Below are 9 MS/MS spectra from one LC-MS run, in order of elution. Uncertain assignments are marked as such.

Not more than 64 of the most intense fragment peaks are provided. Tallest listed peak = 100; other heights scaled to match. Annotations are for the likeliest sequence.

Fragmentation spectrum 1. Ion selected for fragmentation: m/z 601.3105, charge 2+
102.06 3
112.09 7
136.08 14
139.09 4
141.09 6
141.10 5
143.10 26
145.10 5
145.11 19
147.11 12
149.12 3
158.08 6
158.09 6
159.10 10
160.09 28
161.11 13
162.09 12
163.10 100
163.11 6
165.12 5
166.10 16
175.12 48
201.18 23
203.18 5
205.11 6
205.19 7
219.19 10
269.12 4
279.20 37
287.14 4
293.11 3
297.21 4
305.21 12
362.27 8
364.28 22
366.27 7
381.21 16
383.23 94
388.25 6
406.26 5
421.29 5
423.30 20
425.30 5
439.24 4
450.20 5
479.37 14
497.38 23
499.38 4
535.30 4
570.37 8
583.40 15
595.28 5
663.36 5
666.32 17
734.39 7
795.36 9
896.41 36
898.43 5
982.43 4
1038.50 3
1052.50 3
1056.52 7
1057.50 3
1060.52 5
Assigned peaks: nothing assigned
Candidate: no peptide assigned
Observed mass: 1200.606 Da
Some peaks fit a peptide that may have been co-isolated: (itraq8)-TEAGAYER/2 at m/z 600.81, with 175.12 (y(1)), 535.30 (b(2)), 595.28 (y(5)), 663.36 (b(4)), 666.32 (y(6)), 734.39 (b(5)), 795.36 (y(7))

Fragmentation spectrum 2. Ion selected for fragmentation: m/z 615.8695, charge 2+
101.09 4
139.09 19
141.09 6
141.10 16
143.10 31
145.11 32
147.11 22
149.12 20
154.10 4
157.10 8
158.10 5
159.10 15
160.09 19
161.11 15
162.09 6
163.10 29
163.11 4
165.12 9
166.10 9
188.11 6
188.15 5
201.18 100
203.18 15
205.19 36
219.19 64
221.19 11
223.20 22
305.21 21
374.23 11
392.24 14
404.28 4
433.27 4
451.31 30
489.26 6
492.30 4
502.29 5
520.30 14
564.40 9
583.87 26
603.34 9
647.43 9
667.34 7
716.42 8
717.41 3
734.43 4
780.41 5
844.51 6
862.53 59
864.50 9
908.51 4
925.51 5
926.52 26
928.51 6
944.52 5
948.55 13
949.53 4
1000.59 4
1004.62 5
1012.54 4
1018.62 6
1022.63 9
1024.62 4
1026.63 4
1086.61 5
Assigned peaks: nothing assigned
Candidate: unidentified
Observed mass: 1229.724 Da

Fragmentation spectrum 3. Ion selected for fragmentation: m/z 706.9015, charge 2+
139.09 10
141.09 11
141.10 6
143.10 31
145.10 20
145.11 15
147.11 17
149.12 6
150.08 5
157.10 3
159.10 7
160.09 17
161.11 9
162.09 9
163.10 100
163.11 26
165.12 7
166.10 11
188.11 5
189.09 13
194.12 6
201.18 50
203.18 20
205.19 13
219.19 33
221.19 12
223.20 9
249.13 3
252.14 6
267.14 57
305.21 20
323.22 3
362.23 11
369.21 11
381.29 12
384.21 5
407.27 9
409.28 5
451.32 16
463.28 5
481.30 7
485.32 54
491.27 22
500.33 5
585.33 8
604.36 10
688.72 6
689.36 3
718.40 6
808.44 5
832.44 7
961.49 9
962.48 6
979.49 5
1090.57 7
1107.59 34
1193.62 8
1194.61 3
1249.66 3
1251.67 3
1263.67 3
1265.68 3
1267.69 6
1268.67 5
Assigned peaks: 305.21 (intact tag), 362.23 (b(1)), 451.32 (y(1)), 463.28 (a(2)), 491.27 (b(2)), 604.36 (b(3)), 718.40 (b(4)), 808.44 (y(4)), 832.44 (b(5)), 961.49 (b(6))
Candidate: (itraq8)-GELNNEK(itraq8) at M+1
Confidence: 0.85
Not ruled out: n/a
Mods: an iTRAQ 8-plex tag on the N-terminus and an iTRAQ 8-plex tag on K7 | Bond coverage: 6 of 6 | Observed mass: 1411.788 Da (M+1 peak)

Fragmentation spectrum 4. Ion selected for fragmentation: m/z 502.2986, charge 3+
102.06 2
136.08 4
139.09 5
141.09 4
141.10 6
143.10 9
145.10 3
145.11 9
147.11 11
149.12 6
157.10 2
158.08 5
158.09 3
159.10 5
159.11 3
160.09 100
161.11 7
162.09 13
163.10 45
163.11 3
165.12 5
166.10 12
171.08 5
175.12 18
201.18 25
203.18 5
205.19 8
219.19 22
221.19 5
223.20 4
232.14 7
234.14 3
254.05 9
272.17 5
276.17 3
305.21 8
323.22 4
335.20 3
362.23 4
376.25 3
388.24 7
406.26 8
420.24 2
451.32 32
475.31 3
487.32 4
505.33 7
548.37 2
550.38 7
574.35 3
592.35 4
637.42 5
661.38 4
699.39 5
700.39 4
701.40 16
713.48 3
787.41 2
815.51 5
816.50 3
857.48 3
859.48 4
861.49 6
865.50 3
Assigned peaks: 305.21 (intact tag), 406.26 (b(1)), 451.32 (y(1)), 487.32 (b(2)-H2O), 505.33 (b(2)), 550.38 (y(2)), 574.35 (b(3)-H2O), 592.35 (b(3)), 637.42 (y(3)), 661.38 (b(4)-H2O)
Candidate: (itraq8)-TVSSSTSVK(itraq8) at M+1
Confidence: 0.85
Not ruled out: n/a
Mods: an iTRAQ 8-plex tag on the N-terminus and an iTRAQ 8-plex tag on K9 | Bond coverage: 6 of 8 | Observed mass: 1503.874 Da (M+1 peak)

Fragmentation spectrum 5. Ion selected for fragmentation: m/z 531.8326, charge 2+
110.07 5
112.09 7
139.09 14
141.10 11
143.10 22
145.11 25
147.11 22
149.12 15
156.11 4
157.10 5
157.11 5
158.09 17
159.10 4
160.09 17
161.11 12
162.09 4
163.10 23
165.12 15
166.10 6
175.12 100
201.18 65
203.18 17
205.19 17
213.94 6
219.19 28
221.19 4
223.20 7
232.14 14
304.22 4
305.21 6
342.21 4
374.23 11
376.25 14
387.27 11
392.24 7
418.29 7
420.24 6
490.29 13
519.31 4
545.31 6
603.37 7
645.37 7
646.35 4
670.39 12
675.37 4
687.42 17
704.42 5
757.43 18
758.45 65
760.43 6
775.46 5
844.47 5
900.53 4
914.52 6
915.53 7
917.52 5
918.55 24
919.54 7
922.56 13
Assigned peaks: 112.09 (immonium R-NH3), 157.11 (y(1)-H2O), 158.09 (y(1)-NH3), 175.12 (y(1)), 305.21 (intact tag), 342.21 (y(3)-NH3), 376.25 (b(1)), 490.29 (b(2)), 603.37 (b(3)), 670.39 (y(6)-NH3), 687.42 (y(6)), 704.42 (b(4)), 775.46 (b(5))
Candidate: (itraq8)-ANITAIR
Confidence: 0.80
Not ruled out: n/a
Observed mass: 1061.651 Da

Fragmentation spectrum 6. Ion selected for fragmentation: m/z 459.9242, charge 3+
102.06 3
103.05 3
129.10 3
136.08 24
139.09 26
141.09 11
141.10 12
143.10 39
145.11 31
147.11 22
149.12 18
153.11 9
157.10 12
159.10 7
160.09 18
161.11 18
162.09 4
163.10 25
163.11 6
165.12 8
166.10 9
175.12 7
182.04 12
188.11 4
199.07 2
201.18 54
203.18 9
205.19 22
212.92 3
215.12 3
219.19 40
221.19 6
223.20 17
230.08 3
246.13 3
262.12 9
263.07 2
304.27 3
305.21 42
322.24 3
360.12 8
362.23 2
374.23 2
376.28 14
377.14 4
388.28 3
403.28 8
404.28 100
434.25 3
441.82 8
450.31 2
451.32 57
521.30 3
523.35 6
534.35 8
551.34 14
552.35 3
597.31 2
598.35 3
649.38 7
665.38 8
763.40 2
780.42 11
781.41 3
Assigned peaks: nothing assigned
Candidate: no reliable match
Observed mass: 1376.751 Da

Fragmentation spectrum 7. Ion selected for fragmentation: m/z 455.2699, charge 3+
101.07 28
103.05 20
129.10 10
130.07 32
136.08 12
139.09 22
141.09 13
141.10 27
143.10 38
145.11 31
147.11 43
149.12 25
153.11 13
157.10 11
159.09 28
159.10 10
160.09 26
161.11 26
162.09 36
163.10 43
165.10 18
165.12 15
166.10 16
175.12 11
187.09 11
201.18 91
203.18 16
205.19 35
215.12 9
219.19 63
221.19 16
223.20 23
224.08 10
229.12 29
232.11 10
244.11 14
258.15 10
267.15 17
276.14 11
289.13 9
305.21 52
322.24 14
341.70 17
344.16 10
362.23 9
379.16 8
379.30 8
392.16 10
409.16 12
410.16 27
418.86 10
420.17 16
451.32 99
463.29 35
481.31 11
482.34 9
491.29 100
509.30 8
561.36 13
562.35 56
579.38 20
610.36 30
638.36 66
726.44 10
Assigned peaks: nothing assigned
Candidate: none found
Observed mass: 1362.788 Da

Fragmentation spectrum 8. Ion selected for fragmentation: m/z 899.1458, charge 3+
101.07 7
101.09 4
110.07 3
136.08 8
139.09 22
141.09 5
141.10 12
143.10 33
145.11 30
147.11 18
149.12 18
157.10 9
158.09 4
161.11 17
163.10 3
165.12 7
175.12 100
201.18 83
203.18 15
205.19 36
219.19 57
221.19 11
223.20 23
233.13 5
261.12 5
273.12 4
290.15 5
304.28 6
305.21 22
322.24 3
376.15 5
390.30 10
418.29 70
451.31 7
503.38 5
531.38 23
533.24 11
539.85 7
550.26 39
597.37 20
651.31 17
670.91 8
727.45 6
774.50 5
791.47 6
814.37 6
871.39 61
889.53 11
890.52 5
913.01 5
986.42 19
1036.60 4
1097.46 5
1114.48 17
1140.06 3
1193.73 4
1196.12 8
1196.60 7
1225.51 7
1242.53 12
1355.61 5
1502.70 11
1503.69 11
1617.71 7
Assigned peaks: nothing assigned
Candidate: no peptide assigned
Observed mass: 2694.416 Da

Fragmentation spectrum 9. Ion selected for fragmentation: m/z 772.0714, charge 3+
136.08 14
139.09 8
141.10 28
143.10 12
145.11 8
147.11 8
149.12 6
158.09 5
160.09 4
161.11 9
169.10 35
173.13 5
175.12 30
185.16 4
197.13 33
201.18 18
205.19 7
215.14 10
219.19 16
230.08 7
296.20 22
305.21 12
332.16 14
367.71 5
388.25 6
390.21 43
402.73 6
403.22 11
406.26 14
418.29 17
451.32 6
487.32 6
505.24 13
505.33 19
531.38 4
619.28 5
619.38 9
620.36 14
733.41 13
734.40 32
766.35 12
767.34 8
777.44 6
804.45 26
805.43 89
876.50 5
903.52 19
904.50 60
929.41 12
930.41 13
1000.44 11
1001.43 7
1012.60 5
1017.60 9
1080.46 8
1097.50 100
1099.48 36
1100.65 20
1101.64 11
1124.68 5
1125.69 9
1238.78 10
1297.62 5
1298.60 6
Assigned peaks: nothing assigned
Candidate: unidentified
Observed mass: 2313.192 Da

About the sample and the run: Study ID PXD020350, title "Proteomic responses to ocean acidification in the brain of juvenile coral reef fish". Sample from Acanthochromis polyacanthus. Sample conditions: material: whole brain; time: juvenile, 5 weeks old; extract: protein, tryptic peptides, SCX fractionated; mixed channels: control and elevated CO2 (short-term, long-term, inter-generational) for sensitive and tolerant parental phenotypes. Proteins were cut into peptides with trypsin. Instrument for these spectra: Q Exactive HF.